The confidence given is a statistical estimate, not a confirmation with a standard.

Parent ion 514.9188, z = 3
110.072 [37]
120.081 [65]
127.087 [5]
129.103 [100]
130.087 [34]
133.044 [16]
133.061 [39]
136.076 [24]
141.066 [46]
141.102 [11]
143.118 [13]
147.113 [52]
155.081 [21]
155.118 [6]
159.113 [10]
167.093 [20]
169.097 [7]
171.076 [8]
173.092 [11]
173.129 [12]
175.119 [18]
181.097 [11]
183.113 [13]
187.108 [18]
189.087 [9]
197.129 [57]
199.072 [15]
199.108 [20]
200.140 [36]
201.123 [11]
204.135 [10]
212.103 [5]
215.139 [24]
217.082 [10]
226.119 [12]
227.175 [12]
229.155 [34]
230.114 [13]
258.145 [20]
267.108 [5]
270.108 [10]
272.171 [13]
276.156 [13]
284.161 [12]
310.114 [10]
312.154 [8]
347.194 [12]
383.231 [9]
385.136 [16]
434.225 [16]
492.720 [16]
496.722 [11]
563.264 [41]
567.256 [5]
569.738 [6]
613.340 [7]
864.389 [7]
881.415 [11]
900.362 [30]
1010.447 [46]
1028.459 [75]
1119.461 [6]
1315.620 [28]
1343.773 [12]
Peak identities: 147.113 = y1 +K, 276.156 = y2 +E, 347.194 = y3 +A, 434.225 = y4 +S, 563.264 = y5 +E, 864.389 = y8 +DSV, 881.415 = b8, 129.103 = y1-H2O, 130.087 = y1-NH3, 258.145 = y2-H2O, 110.072 = H immonium
Best hit: (+57.02)-NIIHGSDSVESAEK
Reliability: tentative
Not ruled out: NIIH(+57.02)GSDSVESAEK (doubtful); NIIHGSD(+57.02)SVESAEK (doubtful)
The doubt is over which residue is modified.
Precursor neutral mass: 1541.735 Da

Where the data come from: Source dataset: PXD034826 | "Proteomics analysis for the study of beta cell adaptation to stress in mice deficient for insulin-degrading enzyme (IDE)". The specimen is from Mus musculus. Experimental condition: strain: NOD; material: pancreatic islets. Digestion protease: trypsin. Spectrometer: timsTOF. Fragment m/z values are singly charged equivalents where a charge could be assigned, and as recorded otherwise.